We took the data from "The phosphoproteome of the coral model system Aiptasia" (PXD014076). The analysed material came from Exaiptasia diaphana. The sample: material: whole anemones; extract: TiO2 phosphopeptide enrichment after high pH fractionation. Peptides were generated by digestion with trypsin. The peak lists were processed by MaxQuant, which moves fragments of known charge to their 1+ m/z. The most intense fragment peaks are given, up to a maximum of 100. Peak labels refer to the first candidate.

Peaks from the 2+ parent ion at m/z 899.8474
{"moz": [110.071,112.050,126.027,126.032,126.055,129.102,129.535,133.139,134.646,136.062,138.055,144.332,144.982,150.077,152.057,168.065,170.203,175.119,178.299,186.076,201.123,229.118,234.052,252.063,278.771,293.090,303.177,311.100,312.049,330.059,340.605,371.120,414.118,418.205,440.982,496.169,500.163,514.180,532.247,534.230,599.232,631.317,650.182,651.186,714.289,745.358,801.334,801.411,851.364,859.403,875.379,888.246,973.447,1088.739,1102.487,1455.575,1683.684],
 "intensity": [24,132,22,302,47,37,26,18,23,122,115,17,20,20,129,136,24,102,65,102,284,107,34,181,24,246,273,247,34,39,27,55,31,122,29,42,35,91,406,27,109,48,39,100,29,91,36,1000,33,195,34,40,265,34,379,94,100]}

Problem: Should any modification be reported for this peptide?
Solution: Yes, it carries phosphorylation on S4.

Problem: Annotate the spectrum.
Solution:
175.119	y1
303.177	y2
418.205	y3
532.247	y4
631.317	y5
745.358	y6
859.403	y7
973.447	y8
1102.487	y9
229.118	b2
599.232	b6-H3PO4
201.123	a2

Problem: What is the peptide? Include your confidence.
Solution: DIDS(+79.97)GEENNNVNDQR
Match confidence: very strong
Other candidates: -